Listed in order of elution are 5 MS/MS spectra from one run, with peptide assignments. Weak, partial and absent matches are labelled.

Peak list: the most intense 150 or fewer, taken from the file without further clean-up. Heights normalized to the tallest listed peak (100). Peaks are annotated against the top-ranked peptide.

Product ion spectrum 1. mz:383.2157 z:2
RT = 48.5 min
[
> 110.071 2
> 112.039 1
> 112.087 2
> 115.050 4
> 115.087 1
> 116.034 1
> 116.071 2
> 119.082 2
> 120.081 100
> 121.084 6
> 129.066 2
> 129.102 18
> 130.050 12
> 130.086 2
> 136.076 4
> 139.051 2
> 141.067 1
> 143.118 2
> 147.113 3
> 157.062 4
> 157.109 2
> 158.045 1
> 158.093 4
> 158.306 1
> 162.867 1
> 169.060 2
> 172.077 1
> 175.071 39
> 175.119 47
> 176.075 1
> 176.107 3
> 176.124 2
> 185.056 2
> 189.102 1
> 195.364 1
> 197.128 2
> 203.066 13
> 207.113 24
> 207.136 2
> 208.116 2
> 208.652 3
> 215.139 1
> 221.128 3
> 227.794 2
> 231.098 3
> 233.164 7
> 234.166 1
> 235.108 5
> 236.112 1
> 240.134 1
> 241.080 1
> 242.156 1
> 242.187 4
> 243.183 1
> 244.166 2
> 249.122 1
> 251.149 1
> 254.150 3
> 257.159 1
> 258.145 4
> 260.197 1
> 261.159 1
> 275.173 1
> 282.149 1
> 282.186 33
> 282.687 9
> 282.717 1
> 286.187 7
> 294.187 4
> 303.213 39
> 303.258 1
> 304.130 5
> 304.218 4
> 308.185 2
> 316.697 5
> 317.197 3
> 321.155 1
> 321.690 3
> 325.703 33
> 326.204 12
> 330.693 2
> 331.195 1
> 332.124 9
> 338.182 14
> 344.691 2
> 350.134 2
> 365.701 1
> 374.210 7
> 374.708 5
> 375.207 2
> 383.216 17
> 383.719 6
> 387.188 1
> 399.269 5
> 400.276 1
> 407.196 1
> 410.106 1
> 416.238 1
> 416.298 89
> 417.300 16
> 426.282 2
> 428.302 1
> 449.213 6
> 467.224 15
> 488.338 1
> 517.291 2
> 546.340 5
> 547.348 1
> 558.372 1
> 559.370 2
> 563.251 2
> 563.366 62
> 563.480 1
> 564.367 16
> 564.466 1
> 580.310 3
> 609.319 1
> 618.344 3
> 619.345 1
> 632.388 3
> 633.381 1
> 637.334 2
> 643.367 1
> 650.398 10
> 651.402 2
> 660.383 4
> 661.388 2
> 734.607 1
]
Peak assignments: no assignments
First choice: none found

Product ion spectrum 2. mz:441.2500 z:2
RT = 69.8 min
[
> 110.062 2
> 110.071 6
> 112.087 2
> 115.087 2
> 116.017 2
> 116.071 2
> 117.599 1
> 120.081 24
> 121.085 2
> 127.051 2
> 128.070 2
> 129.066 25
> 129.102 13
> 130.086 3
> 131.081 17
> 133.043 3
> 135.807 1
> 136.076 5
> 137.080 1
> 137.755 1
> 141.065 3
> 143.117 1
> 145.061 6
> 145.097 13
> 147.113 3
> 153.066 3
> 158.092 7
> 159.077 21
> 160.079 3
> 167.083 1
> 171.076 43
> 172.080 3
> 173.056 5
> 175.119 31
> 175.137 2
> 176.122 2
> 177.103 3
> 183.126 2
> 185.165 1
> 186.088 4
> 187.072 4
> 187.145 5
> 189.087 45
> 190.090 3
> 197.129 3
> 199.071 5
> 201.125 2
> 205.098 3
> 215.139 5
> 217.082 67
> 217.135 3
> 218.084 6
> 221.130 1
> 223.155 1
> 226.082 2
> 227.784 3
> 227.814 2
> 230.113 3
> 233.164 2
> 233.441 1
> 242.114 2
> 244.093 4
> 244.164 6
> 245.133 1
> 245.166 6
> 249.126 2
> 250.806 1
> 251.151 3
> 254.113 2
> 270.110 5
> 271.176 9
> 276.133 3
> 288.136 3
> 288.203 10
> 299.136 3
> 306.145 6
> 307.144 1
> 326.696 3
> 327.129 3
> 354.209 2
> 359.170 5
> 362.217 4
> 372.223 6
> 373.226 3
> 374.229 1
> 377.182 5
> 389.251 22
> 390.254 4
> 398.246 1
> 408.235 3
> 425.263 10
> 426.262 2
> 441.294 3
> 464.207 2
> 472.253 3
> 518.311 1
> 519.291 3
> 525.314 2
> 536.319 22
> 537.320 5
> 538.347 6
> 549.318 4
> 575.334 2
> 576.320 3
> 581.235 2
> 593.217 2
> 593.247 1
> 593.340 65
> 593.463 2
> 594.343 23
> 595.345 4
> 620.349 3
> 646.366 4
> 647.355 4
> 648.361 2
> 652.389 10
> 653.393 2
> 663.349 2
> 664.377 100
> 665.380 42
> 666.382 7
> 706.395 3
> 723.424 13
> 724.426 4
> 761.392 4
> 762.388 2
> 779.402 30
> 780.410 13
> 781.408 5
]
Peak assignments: no assignments
First choice: unidentified
Part of the spectrum fits: TDAGFTLR, 2+, precursor 440.73. Ions: y1 175.119, b2 217.082, y2 288.203, y3 389.251, y4 536.319, y5 593.340, y6 664.377, y7 779.402

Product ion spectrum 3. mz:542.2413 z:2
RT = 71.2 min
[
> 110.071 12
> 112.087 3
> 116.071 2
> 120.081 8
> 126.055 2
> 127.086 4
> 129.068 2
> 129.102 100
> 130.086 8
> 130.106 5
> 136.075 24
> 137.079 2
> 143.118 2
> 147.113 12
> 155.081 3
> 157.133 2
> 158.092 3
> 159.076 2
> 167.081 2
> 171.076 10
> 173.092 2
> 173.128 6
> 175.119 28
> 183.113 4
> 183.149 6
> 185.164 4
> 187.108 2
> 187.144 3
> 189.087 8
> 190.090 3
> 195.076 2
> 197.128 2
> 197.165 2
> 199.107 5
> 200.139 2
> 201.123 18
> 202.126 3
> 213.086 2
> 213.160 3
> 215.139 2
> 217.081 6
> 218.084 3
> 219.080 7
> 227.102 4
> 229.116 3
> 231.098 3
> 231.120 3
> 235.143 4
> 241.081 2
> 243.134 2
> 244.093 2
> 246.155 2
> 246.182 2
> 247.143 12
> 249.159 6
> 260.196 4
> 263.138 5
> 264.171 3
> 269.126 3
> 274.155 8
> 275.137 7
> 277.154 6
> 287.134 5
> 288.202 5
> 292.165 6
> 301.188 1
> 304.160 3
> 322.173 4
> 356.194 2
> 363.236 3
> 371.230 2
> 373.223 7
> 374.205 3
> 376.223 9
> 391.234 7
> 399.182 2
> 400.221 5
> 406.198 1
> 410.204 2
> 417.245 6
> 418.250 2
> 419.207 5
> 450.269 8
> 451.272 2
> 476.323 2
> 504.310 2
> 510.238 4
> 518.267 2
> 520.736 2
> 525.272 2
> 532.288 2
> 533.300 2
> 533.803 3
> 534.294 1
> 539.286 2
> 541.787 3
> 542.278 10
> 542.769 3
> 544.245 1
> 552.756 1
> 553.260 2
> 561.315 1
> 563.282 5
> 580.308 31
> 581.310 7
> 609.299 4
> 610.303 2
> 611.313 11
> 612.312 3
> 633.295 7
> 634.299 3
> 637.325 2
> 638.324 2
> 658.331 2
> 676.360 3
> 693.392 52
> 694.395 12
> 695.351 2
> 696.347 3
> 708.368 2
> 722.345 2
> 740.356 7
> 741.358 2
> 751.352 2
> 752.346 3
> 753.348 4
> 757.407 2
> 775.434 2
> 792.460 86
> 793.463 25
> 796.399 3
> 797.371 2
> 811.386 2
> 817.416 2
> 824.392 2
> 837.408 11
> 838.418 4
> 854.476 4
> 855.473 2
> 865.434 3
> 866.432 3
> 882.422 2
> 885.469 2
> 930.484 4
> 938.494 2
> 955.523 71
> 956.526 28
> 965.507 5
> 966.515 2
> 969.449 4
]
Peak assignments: no assignments
First choice: not identified

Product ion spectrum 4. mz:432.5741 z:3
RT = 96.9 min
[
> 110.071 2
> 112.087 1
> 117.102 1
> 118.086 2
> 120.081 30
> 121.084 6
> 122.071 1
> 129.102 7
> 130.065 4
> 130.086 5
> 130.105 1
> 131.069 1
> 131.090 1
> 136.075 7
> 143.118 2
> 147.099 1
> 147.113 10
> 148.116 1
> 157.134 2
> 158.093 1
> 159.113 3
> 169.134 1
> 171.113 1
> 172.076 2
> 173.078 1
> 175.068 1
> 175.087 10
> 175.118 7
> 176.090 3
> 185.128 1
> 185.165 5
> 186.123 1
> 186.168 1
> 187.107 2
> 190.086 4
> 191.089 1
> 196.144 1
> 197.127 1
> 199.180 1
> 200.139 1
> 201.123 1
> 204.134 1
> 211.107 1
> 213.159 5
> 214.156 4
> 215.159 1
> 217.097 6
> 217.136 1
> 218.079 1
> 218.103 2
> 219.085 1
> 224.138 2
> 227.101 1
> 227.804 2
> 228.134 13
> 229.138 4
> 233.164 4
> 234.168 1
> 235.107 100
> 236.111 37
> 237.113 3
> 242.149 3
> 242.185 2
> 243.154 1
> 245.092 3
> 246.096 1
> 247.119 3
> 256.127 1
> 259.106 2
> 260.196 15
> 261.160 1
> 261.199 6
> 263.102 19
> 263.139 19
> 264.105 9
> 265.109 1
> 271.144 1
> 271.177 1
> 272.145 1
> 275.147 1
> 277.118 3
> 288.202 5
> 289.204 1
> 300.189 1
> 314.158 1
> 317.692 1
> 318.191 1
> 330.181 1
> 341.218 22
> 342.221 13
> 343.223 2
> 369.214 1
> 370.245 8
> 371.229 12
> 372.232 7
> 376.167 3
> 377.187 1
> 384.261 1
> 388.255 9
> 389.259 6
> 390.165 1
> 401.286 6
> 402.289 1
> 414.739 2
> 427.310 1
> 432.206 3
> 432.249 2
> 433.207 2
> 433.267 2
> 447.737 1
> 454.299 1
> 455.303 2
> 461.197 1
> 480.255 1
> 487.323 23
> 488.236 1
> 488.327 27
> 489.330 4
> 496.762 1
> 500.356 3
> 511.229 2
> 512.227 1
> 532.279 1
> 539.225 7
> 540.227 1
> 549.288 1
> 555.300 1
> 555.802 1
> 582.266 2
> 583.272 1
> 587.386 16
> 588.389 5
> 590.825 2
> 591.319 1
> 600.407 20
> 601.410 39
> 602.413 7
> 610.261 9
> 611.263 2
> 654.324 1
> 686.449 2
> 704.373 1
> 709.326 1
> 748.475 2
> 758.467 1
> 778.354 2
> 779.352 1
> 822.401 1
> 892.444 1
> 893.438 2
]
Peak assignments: no assignments
First choice: unidentified

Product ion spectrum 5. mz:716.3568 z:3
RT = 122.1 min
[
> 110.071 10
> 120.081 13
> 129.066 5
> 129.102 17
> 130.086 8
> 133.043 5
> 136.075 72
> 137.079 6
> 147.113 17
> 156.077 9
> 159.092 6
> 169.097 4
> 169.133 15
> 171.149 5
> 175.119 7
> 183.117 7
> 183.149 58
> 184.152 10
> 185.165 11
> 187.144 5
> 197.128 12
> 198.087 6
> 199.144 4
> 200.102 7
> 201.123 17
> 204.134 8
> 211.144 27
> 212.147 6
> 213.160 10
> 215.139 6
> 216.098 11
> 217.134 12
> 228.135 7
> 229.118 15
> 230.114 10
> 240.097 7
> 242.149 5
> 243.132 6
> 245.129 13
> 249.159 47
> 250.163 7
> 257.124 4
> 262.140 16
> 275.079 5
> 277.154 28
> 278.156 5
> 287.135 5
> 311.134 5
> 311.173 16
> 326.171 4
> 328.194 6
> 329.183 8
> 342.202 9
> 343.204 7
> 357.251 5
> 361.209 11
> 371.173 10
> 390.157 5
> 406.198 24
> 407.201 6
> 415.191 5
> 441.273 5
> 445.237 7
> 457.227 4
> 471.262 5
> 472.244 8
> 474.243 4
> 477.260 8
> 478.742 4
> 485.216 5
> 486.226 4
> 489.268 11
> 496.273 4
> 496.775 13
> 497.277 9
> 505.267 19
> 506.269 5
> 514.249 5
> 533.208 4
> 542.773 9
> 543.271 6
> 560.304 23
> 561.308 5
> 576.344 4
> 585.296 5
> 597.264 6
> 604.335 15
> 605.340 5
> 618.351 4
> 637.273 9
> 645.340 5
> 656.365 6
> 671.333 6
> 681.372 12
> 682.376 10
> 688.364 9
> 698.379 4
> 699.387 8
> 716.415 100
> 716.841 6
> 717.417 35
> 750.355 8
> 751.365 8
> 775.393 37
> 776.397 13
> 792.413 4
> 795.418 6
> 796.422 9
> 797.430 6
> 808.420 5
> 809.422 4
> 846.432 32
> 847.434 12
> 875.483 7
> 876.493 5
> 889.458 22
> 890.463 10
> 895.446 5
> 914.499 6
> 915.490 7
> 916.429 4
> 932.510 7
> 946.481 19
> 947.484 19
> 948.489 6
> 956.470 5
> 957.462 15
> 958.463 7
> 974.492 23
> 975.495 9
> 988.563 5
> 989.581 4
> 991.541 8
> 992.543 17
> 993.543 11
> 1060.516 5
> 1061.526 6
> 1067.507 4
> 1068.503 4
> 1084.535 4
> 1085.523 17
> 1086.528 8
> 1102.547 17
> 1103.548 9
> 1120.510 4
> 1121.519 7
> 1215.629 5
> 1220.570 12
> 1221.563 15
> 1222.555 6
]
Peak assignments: no assignments
First choice: none found

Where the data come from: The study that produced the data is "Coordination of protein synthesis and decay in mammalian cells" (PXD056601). The sample was prepared from Mus musculus. The protease here was trypsin. Measured on Orbitrap Exploris 480 (HCD).